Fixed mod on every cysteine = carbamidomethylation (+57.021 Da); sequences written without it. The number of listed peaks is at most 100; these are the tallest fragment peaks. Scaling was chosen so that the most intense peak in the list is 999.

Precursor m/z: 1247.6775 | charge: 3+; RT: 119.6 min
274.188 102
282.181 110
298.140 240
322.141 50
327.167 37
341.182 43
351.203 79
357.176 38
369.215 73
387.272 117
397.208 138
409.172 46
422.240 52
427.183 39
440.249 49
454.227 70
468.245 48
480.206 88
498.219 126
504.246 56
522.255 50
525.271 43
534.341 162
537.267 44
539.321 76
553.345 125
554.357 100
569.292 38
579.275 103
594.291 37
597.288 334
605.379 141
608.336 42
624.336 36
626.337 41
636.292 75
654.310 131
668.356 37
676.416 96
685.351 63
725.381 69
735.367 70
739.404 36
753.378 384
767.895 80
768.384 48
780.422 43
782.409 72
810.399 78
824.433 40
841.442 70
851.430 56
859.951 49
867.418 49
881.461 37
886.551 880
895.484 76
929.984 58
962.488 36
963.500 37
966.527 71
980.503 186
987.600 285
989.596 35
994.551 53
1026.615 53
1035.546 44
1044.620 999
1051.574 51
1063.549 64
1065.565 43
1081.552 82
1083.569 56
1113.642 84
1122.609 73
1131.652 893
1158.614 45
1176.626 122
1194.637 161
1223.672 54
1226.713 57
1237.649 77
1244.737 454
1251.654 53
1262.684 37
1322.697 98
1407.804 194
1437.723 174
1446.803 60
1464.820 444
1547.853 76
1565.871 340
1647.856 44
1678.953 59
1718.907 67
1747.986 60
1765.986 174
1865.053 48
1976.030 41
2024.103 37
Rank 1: EAPEAVGVGGLTLGADPLASAVSLTGYLSGTPLAAFIVR (0.99)
Modified residues: none
Matched intensity: 80%
Bond coverage: 32 of 38
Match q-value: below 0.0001
Source protein: Orotate phosphoribosyltransferase (pyrE, Q1D3H4)
Organism: Myxococcus xanthus
Precursor neutral mass: 3740.011 Da
Marked peaks: 274.19 is y2+; 282.18 is int. PLA; 298.14 is b3+; 322.14 is int. TGY; 357.18 is int. EAVG; 369.22 is int. PLAS; 387.27 is y3+; 397.21 is int. PEAV; 409.17 is b4-H2O+; 427.18 is b4+; 440.25 is int. PLASA; 454.23 is int. PEAVG; 480.21 is b5-H2O+; 498.22 is b5+; 534.34 is y4+; 539.32 is int. PLASAV; 569.29 is a6+; 579.28 is b6-H2O+; 597.29 is b6+; 605.38 is y5+; 654.31 is b7+; 676.42 is y6+; 725.38 is a8+; 735.37 is b8-H2O+; 753.38 is b8+; 782.41 is a9+; 810.40 is b9+; 867.42 is b10+; 886.55 is y8+; 962.49 is b11-H2O+; 963.50 is b11-H2O+ 13C; 980.50 is b11+; 987.60 is y9+; 1026.62 is y10-H2O+; 1044.62 is y10+; 1063.55 is b12-H2O+; 1081.55 is b12+; 1113.64 is y11-H2O+; 1131.65 is y11+; 1176.63 is b13-H2O+; 1194.64 is b13+; 1244.74 is y12+; 1251.65 is b14+; 1322.70 is b15+; 1407.80 is y13+; 1437.72 is b16+; 1446.80 is y14-H2O+; 1464.82 is y14+; 1547.85 is y15-H2O+; 1565.87 is y15+; 1647.86 is b18+; 1678.95 is y16+; 1718.91 is b19+; 1747.99 is y17-H2O+; 1765.99 is y17+; 1865.05 is y18+; 1976.03 is b22+

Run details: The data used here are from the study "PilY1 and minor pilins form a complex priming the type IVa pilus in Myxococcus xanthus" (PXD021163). Source species: Myxococcus xanthus DK 1622. The sample: strain: DK1622 derivative. The protein sample was treated with trypsin for digestion. Source instrument: Q Exactive.